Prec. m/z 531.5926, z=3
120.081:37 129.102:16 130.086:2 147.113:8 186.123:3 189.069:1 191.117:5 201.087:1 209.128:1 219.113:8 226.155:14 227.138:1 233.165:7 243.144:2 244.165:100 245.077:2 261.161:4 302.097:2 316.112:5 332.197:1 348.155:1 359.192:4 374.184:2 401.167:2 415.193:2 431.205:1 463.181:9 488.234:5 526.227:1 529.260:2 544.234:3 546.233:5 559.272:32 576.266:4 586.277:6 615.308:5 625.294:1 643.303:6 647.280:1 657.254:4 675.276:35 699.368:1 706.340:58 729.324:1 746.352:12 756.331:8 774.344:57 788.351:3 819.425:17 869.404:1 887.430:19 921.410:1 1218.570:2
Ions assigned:
| m/z | ion |
|---|---|
| 120.081 | F immonium |
| 129.102 | y1-H2O+ |
| 130.086 | y1-NH3+ |
| 147.113 | y1+ |
| 186.123 | GK internal |
| 189.069 | b2+ |
| 191.117 | FA-CO internal |
| 201.087 | AE internal |
| 219.113 | FA internal |
| 226.155 | y2-H2O+ |
| 227.138 | y2-NH3+ |
| 233.165 | LF-CO internal |
| 243.144 | GGK internal |
| 244.165 | y2+ |
| 245.077 | DE internal |
| 261.161 | LF internal |
| 302.097 | GDE internal |
| 316.112 | AED internal |
| 332.197 | LFA internal |
| 348.155 | FAE internal |
| 359.192 | y3+ |
| 374.184 | b4+ |
| 401.167 | GDEV internal |
| 431.205 | b5+ |
| 463.181 | FAED internal |
| 488.234 | y4+ |
| 546.233 | b6+ |
| 559.272 | y5+ |
| 647.280 | a7+ |
| 675.276 | b7+ |
| 706.340 | y6+ |
| 746.352 | a8+ |
| 756.331 | b8-H2O+ |
| 774.344 | b8+ |
| 819.425 | y7+ |
| 887.430 | b9+ |
Rank 1: MGGKGDEVLFAEDPK
Reliability: firm, 99%
Modified residues: none; Calculated monoisotopic mass: 1591.7552 Da; Matched intensity: 91%; Cleavages seen: 12 of 14; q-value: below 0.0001; Protein match: Uncharacterized protein (SMACR_00634, A0A8S8ZTG5); Position in protein: 657-671; Residues whose order the peaks leave open: M1-G2, G3-K4

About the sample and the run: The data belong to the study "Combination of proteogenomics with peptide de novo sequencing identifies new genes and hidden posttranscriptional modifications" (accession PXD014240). This sample is of Sordaria macrospora origin. Recorded for this sample: strain: R19027 (wild type); genotype: wild type; genome: PRJNA391581; material: mycelium; time: 7 days; medium: BMM liquid medium; method: trypsin digestion, pH 8. The enzyme used for digestion was trypsin.